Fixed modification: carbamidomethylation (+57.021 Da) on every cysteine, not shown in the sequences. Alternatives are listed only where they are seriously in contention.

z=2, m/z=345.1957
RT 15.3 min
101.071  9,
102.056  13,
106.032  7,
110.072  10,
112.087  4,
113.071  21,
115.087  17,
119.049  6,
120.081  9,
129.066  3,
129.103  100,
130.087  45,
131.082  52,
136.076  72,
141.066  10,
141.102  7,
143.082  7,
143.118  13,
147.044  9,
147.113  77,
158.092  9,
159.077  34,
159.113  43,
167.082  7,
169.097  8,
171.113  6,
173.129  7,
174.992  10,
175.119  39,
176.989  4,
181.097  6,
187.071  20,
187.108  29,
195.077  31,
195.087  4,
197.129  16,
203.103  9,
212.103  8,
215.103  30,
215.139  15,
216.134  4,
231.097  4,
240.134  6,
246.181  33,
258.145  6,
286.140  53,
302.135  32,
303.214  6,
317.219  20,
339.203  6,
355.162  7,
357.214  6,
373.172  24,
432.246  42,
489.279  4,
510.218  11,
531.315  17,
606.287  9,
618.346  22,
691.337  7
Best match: ASVDAVK (99%)
Formula: C29H52N8O11 | Monoisotopic mass: 688.3756 Da | Precursor mass error: +1.9 ppm | Explained intensity: 51% | Bonds covered: 6 of 6 | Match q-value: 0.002 | Residues the ladder does not order: none
Annotated peaks:
129.103 → y1-H2O
130.087 → y1-NH3
131.082 → a2
141.066 → b2-H2O
147.113 → y1
159.077 → b2
240.134 → b3-H2O
246.181 → y2
258.145 → b3
286.140 → int(VDA)
302.135 → int(SVD)
317.219 → y3
355.162 → b4-H2O
373.172 → b4
432.246 → y4
531.315 → y5
618.346 → y6

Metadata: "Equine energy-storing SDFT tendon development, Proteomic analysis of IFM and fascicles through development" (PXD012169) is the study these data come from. The origin of the sample is Equus caballus. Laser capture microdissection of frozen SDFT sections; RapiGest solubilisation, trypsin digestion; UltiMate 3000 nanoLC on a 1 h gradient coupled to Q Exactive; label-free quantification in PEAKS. The sample: material: superficial digital flexor tendon fascicles; time: foetus (6-9 months gestation). The peptides result from digestion with trypsin. Spectra were acquired on Q Exactive.